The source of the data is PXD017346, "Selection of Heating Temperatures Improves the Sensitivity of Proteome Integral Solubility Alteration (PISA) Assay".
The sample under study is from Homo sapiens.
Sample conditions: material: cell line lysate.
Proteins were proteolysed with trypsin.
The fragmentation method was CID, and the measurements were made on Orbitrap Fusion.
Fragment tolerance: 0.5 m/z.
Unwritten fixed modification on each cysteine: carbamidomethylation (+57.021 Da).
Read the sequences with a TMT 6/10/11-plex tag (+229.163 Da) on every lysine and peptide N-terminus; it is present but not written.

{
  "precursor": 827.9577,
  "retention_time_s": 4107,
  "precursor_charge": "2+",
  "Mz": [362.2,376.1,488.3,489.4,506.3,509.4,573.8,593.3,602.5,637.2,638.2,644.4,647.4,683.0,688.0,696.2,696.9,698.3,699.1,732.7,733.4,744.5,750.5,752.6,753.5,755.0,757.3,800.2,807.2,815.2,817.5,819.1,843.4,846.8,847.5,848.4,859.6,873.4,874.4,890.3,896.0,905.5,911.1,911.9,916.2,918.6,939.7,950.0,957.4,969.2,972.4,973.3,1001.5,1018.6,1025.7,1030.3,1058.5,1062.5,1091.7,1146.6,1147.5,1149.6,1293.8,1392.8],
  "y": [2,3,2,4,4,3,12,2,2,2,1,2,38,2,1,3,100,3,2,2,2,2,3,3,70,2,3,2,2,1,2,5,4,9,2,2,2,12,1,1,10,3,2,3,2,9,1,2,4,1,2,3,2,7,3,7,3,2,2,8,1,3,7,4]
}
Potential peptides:
- LYSPSQIGAFVLM (90%)
Mass error: +0.3 ppm
Matched intensity: 15%
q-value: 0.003
Neutral mass: 1653.901 Da
Peak identities:
488.3  b_2-H2O
506.3  b_2
509.4  y_4
593.3  b_3
637.2  y_6
750.5  y_7
819.1  precursor-H2O 2+
905.5  b_6
1018.6  b_7
1058.5  b_8-NH3
1062.5  y_10
1146.6  b_9
1147.5  b_9 M+1
1149.6  y_11
1293.8  b_10
1392.8  b_11